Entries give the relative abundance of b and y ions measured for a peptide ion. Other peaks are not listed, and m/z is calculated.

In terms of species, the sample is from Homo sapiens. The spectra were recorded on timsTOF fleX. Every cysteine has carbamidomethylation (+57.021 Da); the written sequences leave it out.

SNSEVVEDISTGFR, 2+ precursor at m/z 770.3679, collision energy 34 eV
1122.579: 1.00 (y10)
616.294: 0.99 (b6)
567.289: 0.96 (y5)
517.225: 0.74 (b5)
418.157: 0.52 (b4)
1251.622: 0.51 (y11)
480.257: 0.46 (y4)
795.400: 0.39 (y7)
745.336: 0.31 (b7)
924.442: 0.30 (y8)
1023.511: 0.20 (y9)
680.373: 0.09 (y6)

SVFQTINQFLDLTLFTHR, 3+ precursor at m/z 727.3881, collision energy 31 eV
859.965: 1.00 (y14++)
997.528: 0.91 (y16++)
676.366: 0.73 (b6)
790.409: 0.73 (b7)
752.899: 0.70 (y12++)
923.994: 0.62 (y15++)
558.314: 0.58 (y9++)
462.235: 0.54 (b4)
560.294: 0.40 (y4)
673.378: 0.38 (y5)
774.426: 0.24 (y6)
809.441: 0.19 (y13++)

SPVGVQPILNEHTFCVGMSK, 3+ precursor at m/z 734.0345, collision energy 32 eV
816.897: 1.00 (y14++)
880.927: 0.69 (y15++)
958.971: 0.68 (y17++)
440.250: 0.56 (b5)
568.309: 0.46 (b6)
422.207: 0.31 (y4)
930.461: 0.29 (y16++)
929.422: 0.25 (y8)
686.865: 0.24 (b13++)
1008.506: 0.21 (y18++)
636.341: 0.17 (b12++)
598.265: 0.17 (y10++)
365.185: 0.15 (y3)
341.182: 0.15 (b4)
889.948: 0.15 (b16++)
768.371: 0.14 (y13++)
1027.495: 0.13 (b19++)
681.306: 0.11 (y6)
711.829: 0.11 (y12++)
828.374: 0.09 (y7)
1422.650: 0.09 (y12)
521.275: 0.08 (y5)
1134.615: 0.07 (b11)
533.744: 0.07 (y9++)
778.446: 0.07 (b8)
655.287: 0.07 (y11++)
918.459: 0.07 (b17++)
840.414: 0.06 (b15++)
983.979: 0.06 (b18++)
1066.481: 0.05 (y9)
284.160: 0.04 (b3)
1057.032: 0.04 (y19++)
891.530: 0.04 (b9)
341.157: 0.03 (y6++)
1195.523: 0.03 (y10)
665.362: 0.03 (b7)
1632.787: 0.03 (y14)
760.399: 0.02 (b14++)
1005.573: 0.01 (b10)
1309.566: 0.01 (y11)

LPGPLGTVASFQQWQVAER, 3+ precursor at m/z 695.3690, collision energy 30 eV
458.735: 1.00 (y7++)
735.440: 0.80 (b8)
1040.578: 0.77 (b11)
478.302: 0.67 (b5)
1168.636: 0.67 (b12)
602.326: 0.58 (y5)
916.464: 0.54 (y7)
474.267: 0.44 (y4)
806.477: 0.24 (b9)
788.405: 0.16 (y6)
893.509: 0.11 (b10)

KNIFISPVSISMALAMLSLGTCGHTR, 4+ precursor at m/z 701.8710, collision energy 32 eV
788.347: 1.00 (y7)
744.377: 0.92 (y14++)
809.897: 0.88 (y15++)
652.316: 0.81 (y12++)
953.471: 0.55 (y18++)
899.535: 0.53 (b8)
708.858: 0.49 (y13++)
394.677: 0.42 (y7++)
703.414: 0.41 (b6)
451.219: 0.40 (y8++)
616.797: 0.40 (y11++)
494.735: 0.39 (y9++)
853.413: 0.36 (y16++)
450.271: 0.35 (b8++)
659.365: 0.33 (b12++)
694.884: 0.29 (b13++)
400.737: 0.28 (b7++)
901.431: 0.28 (y8)
593.845: 0.27 (b11++)
616.382: 0.27 (b5)
852.465: 0.26 (b16++)
493.787: 0.25 (b9++)
550.329: 0.25 (b10++)
751.426: 0.23 (b14++)
470.247: 0.21 (y4)
1303.625: 0.20 (y12)
551.277: 0.19 (y10++)
988.463: 0.19 (y9)
731.325: 0.19 (y6)
986.567: 0.19 (b9)
630.278: 0.18 (y5)
413.226: 0.15 (y3)
503.298: 0.15 (b4)
909.955: 0.14 (y17++)
1232.587: 0.13 (y11)
1186.683: 0.10 (b11)
1099.651: 0.04 (b10)

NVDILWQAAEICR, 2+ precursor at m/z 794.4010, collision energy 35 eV
442.230: 1.00 (b4)
847.409: 0.68 (y7)
577.276: 0.59 (y4)
1146.572: 0.58 (y9)
1033.488: 0.56 (y8)
719.350: 0.53 (y6)
329.146: 0.50 (b3)
1140.568: 0.50 (b10)
741.393: 0.48 (b6)
869.452: 0.47 (b7)
555.314: 0.44 (b5)
648.313: 0.33 (y5)
1011.526: 0.32 (b9)
1253.652: 0.31 (b11)
335.150: 0.28 (y2)
448.234: 0.28 (y3)
940.489: 0.28 (b8)
1374.683: 0.22 (y11)

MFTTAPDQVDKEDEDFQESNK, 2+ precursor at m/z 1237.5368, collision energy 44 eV
764.328: 1.00 (b7)
867.384: 0.75 (y7)
1368.591: 0.61 (y11)
752.357: 0.57 (y6)
996.427: 0.14 (y8)

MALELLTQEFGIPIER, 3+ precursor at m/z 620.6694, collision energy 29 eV
684.404: 1.00 (y6)
831.472: 0.94 (y7)
514.298: 0.81 (y4)
772.920: 0.80 (y13++)
900.486: 0.67 (b8)
304.162: 0.62 (y2)
671.380: 0.60 (b6)
627.382: 0.56 (y5)
1088.573: 0.47 (y9)
558.296: 0.46 (b5)
772.427: 0.43 (b7)
1233.618: 0.43 (b11)
1029.529: 0.41 (b9)
445.212: 0.38 (b4)
960.515: 0.08 (y8)

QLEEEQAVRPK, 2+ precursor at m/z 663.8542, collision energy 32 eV
371.193: 1.00 (b3)
1085.559: 0.98 (y9)
570.372: 0.81 (y5)
242.150: 0.73 (b2)
500.235: 0.73 (b4)
956.516: 0.73 (y8)
698.431: 0.70 (y6)
1083.543: 0.67 (b9)
244.166: 0.66 (y2)
827.473: 0.38 (y7)
400.267: 0.32 (y3)

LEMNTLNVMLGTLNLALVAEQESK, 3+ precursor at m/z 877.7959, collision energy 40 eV
691.326: 1.00 (y6)
790.394: 0.98 (y7)
1046.501: 0.85 (b9)
915.460: 0.81 (b8)
816.392: 0.68 (b7)
974.515: 0.68 (y9)
491.246: 0.54 (y4)
620.289: 0.54 (y5)
708.391: 0.51 (y13++)
736.901: 0.50 (y14++)
601.325: 0.47 (y11++)
1472.796: 0.40 (y14)
1087.599: 0.24 (y10)
903.478: 0.10 (y8)

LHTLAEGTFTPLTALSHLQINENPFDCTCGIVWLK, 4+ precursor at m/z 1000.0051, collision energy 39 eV
1073.089: 1.00 (b20++)
1251.653: 0.97 (b23++)
438.244: 0.85 (y7++)
545.345: 0.78 (y4)
446.276: 0.75 (y3)
952.517: 0.73 (b18++)
827.446: 0.71 (b16++)
1130.110: 0.63 (b21++)
875.481: 0.61 (y7)
748.357: 0.58 (y12++)
1194.632: 0.57 (b22++)
1251.586: 0.56 (y10)
976.528: 0.52 (y8)
1431.227: 0.38 (b26++)
1071.547: 0.33 (b10)
1136.559: 0.13 (y9)

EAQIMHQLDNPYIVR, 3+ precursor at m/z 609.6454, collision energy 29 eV
647.388: 1.00 (y5)
274.187: 0.69 (y2)
876.457: 0.67 (y7)
1180.542: 0.67 (b10)
533.753: 0.63 (b9++)
550.335: 0.61 (y4)
1117.600: 0.53 (y9)
627.833: 0.51 (y10++)
693.353: 0.49 (y11++)
1254.659: 0.47 (y10)
989.541: 0.44 (y8)
387.271: 0.43 (y3)
573.270: 0.42 (b5)
749.895: 0.42 (y12++)
329.146: 0.42 (b3)
324.197: 0.40 (y5++)
761.430: 0.34 (y6)
710.329: 0.29 (b6)
813.925: 0.29 (y13++)